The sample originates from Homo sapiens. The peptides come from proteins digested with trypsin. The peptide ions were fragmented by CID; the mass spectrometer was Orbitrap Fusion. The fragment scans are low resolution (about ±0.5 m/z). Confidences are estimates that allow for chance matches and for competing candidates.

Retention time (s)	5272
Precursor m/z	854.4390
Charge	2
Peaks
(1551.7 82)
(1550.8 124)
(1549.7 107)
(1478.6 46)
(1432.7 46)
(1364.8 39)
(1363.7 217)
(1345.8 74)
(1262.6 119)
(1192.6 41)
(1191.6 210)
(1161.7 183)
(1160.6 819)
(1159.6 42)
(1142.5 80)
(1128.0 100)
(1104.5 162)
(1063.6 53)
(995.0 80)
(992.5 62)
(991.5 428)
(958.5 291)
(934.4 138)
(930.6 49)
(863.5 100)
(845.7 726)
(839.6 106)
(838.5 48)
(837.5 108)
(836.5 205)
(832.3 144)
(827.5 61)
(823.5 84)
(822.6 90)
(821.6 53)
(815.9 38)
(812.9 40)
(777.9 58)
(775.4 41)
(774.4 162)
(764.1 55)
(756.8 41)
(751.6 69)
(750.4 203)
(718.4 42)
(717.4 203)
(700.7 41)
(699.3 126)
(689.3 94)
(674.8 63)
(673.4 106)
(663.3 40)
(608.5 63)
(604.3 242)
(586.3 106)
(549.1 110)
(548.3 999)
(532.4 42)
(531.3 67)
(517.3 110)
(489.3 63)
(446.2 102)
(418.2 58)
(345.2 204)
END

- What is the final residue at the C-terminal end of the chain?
  Residue: arginine (R).

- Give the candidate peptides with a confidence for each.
  (tmt)-DTASLGAISDNASTR (near certain)

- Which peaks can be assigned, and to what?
  345.2: b1 | 418.2: a2 | 446.2: b2 | 489.3: a3 | 517.3: b3 | 531.3: y5-NH3 | 548.3: y5 | 549.1: y5 isotope | 586.3: b4-H2O | 604.3: b4 | 663.3: y6 | 673.4: y14-H2O++ | 689.3: a5 | 699.3: b5-H2O | 717.4: b5 | 718.4: b5 isotope | 750.4: y7 | 751.6: y7 isotope | 774.4: b6 | 775.4: b6 isotope | 827.5: b7-H2O | 845.7: precursor-H2O++ | 863.5: y8 | 930.6: a8 | 934.4: y9 | 958.5: b8 | 991.5: y10 | 992.5: y10 isotope | 1104.5: y11 | 1142.5: b10-H2O | 1160.6: b10 | 1161.7: b10 isotope | 1191.6: y12 | 1192.6: y12 isotope | 1262.6: y13 | 1363.7: y14 | 1364.8: y14 isotope | 1432.7: b13

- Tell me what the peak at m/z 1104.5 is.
  The ion y11 gives the peak at m/z 1104.5; it corresponds to the last 11 residues (LGAISDNASTR), charge 1+.